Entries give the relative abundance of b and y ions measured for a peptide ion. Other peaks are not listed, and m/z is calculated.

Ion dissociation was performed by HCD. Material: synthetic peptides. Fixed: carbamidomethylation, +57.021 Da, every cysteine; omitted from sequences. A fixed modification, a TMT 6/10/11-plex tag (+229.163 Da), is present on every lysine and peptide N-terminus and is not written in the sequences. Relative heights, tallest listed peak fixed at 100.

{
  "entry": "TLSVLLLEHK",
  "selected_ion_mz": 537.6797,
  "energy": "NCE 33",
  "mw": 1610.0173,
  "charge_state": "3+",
  "data": [[257.171,82,"y2++"],[321.692,18,"y3++"],[331.218,3,"b1+"],[376.276,71,"y1+"],[378.234,28,"y4++"],[434.776,12,"y5++"],[444.302,4,"b2+"],[491.318,4,"y6++"],[513.335,100,"y2+"],[531.334,21,"b3+"],[540.853,1,"y7++"],[618.382,6,"b9++"],[630.402,72,"b4+"],[640.911,1,"y9++"],[642.377,58,"y3+"],[743.486,95,"b5+"],[755.461,30,"y4+"],[856.570,53,"b6+"],[868.545,8,"y5+"],[969.655,10,"b7+"],[981.629,2,"y6+"],[1098.697,12,"b8+"]]
}

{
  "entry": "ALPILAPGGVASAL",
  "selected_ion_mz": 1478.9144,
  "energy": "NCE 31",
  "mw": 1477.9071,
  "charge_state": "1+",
  "data": [[301.207,20,"b1+"],[414.291,65,"b2+"],[511.344,8,"b3+"],[624.428,42,"b4+"],[671.372,39,"y8+"],[737.512,77,"b5+"],[742.409,8,"y9+"],[808.549,100,"b6+"],[855.493,1,"y10+"],[905.602,1,"b7+"],[962.624,3,"b8+"],[1019.645,6,"b9+"],[1065.630,6,"y12+"],[1118.714,8,"b10+"],[1178.714,1,"y13+"],[1189.751,5,"b11+"],[1276.783,4,"b12+"],[1347.820,2,"b13+"]]
}

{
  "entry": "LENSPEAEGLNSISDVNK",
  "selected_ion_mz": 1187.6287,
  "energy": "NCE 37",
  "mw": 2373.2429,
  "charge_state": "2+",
  "data": [[343.254,57,"b1+"],[376.276,69,"y1+"],[472.297,76,"b2+"],[490.319,72,"y2+"],[586.340,77,"b3+"],[589.387,100,"y3+"],[673.372,82,"b4+"],[704.414,25,"y4+"],[791.446,74,"y5+"],[851.446,4,"y14++"],[899.467,48,"b6+"],[904.530,12,"y6+"],[970.504,28,"b7+"],[991.562,23,"y7+"],[1099.547,33,"b8+"],[1105.605,25,"y8+"],[1156.568,16,"b9+"],[1218.689,6,"y9+"],[1269.652,8,"b10+"],[1275.711,24,"y10+"],[1383.695,8,"b11+"],[1404.753,8,"y11+"],[1470.727,5,"b12+"],[1475.790,6,"y12+"],[1583.811,4,"b13+"],[1701.886,6,"y14+"],[1785.870,3,"b15+"]]
}

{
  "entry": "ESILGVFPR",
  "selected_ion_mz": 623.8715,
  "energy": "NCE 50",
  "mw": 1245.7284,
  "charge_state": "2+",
  "data": [[175.119,56,"y1+"],[272.172,30,"y2+"],[359.213,52,"b1+"],[419.240,8,"y3+"],[446.245,100,"b2+"],[518.309,2,"y4+"],[559.329,78,"b3+"],[575.330,7,"y5+"],[672.413,44,"b4+"],[688.414,4,"y6+"],[729.434,71,"b5+"],[801.498,5,"y7+"],[828.503,4,"b6+"],[888.530,6,"y8+"]]
}

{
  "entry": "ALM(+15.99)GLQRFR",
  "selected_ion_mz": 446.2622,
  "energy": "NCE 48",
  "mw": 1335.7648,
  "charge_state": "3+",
  "data": [[175.119,47,"y1+"],[239.648,2,"y3++"],[301.207,100,"b1+"],[303.677,3,"y4++"],[322.187,31,"y2+"],[360.219,2,"y5++"],[388.730,9,"y6++"],[414.291,63,"b2+"],[478.288,2,"y3+"],[561.327,3,"b3+"],[606.347,2,"y4+"],[618.348,2,"b4+"],[776.453,2,"y6+"],[859.491,2,"b6+"]]
}

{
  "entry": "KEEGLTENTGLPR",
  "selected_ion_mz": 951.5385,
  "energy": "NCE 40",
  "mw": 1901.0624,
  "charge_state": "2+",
  "data": [[175.119,88,"y1+"],[272.172,100,"y2+"],[442.277,46,"y4+"],[543.325,29,"y5+"],[558.837,25,"b6++"],[587.428,85,"b1+"],[623.358,73,"b7++"],[657.368,94,"y6+"],[680.380,75,"b8++"],[716.471,29,"b2+"],[730.904,29,"b9++"],[759.414,58,"b10++"],[845.513,35,"b3+"],[887.458,25,"y8+"],[902.535,25,"b4+"],[1015.619,29,"b5+"],[1057.564,83,"y10+"],[1186.606,60,"y11+"],[1245.709,21,"b7+"],[1315.649,42,"y12+"],[1359.752,29,"b8+"],[1517.821,21,"b10+"]]
}

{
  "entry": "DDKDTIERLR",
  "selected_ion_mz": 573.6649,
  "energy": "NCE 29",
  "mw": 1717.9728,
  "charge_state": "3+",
  "data": [[175.119,11,"y1+"],[222.656,3,"y3++"],[288.203,2,"y2+"],[345.197,8,"b1+"],[394.243,16,"y6++"],[409.245,1,"b3++"],[444.304,2,"y3+"],[460.224,9,"b2+"],[466.758,19,"b4++"],[517.282,3,"b5++"],[573.824,100,"b6++"],[630.385,8,"y8++"],[638.345,4,"b7++"],[687.899,5,"y9++"],[716.396,3,"b8++"],[772.938,9,"b9++"],[787.478,4,"y6+"],[932.509,4,"b4+"]]
}

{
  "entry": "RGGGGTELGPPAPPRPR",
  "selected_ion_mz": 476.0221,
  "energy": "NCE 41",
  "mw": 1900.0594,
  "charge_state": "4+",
  "data": [[175.119,6,"y1+"],[193.639,1,"b1++"],[263.166,3,"y4++"],[272.172,9,"y2+"],[307.682,1,"b5++"],[311.693,21,"y5++"],[347.211,2,"y6++"],[358.206,10,"b6++"],[386.271,1,"b1+"],[395.738,11,"y7++"],[422.727,91,"b7++"],[444.264,8,"y8++"],[472.775,9,"y9++"],[479.269,21,"b8++"],[507.780,100,"b9++"],[525.326,9,"y4+"],[529.317,4,"y10++"],[556.307,6,"b10++"],[604.833,2,"b11++"],[614.357,1,"b5+"],[622.378,20,"y5+"],[640.351,1,"b12++"],[693.415,6,"y6+"],[715.405,3,"b6+"],[790.468,17,"y7+"],[844.447,14,"b7+"],[1014.553,5,"b9+"]]
}

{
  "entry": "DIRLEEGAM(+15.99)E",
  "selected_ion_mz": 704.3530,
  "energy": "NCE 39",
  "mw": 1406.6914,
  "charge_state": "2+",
  "data": [[148.060,33,"y1+"],[295.096,10,"y2+"],[345.197,100,"b1+"],[428.758,30,"b5++"],[458.281,20,"b2+"],[493.279,29,"b6++"],[521.790,35,"b7++"],[557.309,40,"b8++"],[614.382,7,"b3+"],[630.826,4,"b9++"],[727.466,2,"b4+"],[856.509,3,"b5+"],[1042.573,6,"b7+"],[1063.509,3,"y9+"],[1113.610,5,"b8+"]]
}

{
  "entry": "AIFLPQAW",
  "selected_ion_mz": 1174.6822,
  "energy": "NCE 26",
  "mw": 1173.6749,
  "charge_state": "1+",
  "data": [[301.207,7,"b1+"],[414.291,16,"b2+"],[501.246,14,"y4+"],[561.360,42,"b3+"],[614.330,4,"y5+"],[674.444,100,"b4+"],[899.555,6,"b6+"],[970.592,10,"b7+"]]
}

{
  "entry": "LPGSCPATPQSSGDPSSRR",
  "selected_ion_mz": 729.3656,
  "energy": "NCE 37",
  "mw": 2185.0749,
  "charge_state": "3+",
  "data": [[175.119,12,"y1+"],[301.672,100,"y5++"],[343.254,28,"b1+"],[418.252,1,"y3+"],[474.728,2,"y9++"],[497.328,3,"b3+"],[505.284,1,"y4+"],[584.361,7,"b4+"],[587.284,14,"y11++"],[602.337,30,"y5+"],[637.808,2,"y12++"],[721.853,5,"y14++"],[744.391,25,"b5+"],[801.868,1,"y15++"],[861.417,1,"y8+"],[873.895,1,"y17++"],[912.481,6,"b7+"],[922.421,21,"y18++"],[948.449,2,"y9+"],[1006.489,2,"b18++"],[1013.529,9,"b8+"],[1173.561,4,"y11+"],[1584.753,4,"b14+"]]
}

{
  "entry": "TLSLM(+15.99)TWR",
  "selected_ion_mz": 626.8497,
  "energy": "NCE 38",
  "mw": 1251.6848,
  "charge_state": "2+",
  "data": [[175.119,100,"y1+"],[331.218,54,"b1+"],[361.198,36,"y2+"],[444.302,30,"b2+"],[462.246,16,"y3+"],[531.334,52,"b3+"],[644.418,56,"b4+"],[791.453,12,"b5+"],[809.397,3,"y6+"],[892.501,9,"b6+"],[922.482,4,"y7+"]]
}

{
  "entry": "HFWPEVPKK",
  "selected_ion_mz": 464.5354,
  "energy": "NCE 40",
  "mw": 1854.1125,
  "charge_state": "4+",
  "data": [[184.118,5,"b1++"],[257.652,2,"b2++"],[277.534,1,"y3+++"],[350.692,9,"b3++"],[367.229,100,"b1+"],[367.270,5,"y2++"],[376.276,22,"y1+"],[399.218,7,"b4++"],[415.797,92,"y3++"],[465.331,33,"y4++"],[514.298,58,"b2+"],[529.852,18,"y5++"],[578.379,39,"y6++"],[700.377,9,"b3+"],[733.534,2,"y2+"],[830.586,15,"y3+"],[929.655,2,"y4+"]]
}